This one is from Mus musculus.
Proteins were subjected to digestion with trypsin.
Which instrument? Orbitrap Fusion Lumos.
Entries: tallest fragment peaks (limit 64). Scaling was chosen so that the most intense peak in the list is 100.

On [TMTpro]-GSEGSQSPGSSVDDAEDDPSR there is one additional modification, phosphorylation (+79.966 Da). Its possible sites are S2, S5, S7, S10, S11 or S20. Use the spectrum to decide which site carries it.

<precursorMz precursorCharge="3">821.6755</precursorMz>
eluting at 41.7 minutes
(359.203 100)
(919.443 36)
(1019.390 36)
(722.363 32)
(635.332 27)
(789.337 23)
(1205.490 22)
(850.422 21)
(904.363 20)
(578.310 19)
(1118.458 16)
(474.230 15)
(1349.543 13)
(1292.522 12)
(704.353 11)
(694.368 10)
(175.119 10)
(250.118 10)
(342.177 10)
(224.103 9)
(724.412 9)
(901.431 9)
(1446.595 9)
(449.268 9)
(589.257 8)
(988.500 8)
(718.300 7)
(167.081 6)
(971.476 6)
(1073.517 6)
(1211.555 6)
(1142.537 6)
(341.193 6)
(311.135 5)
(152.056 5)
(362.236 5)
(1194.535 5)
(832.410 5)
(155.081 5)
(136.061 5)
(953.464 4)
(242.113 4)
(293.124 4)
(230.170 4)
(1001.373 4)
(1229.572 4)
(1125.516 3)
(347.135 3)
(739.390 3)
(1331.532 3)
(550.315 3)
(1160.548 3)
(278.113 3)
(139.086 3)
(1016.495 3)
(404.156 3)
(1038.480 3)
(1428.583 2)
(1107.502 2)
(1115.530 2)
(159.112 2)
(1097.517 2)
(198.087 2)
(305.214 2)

b5 at 722.363 and b6 at 850.422 can be explained by S7 but not by S5. The evidence from y12 at 1292.522, y13 at 1349.543 and y14 at 1446.595 fits S7 and not S10. Compatible with y11 at 1205.490, y12 at 1292.522 and y13 at 1349.543: S7. Not compatible: S11. It sits on S7: [TMTpro]-GSEGSQS[Phospho]PGSSVDDAEDDPSR.

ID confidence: near certain, 99%
Identified fragments: {"int PG": 155.081, "y1": 175.119, "int PGS-H2O": 224.103, "int PGS": 242.113, "whole tag": 305.214, "y3-H2O": 341.193, "y3-NH3": 342.177, "y3": 359.203, "b1": 362.236, "b2": 449.268, "y4": 474.230, "a3": 550.315, "b3": 578.310, "y5": 589.257, "b4": 635.332, "a5": 694.368, "b5-H2O": 704.353, "y6": 718.300, "b5": 722.363, "y7": 789.337, "b6-H2O": 832.410, "b6": 850.422, "y8": 904.363, "b7-H3PO4": 919.443, "y9-H2O": 1001.373, "b8-H3PO4": 1016.495, "y9": 1019.390, "b9-H3PO4": 1073.517, "y10": 1118.458, "b10-H3PO4": 1160.548, "y11": 1205.490, "y12": 1292.522, "y13-H2O": 1331.532, "y13": 1349.543, "y14-H2O": 1428.583, "y14": 1446.595}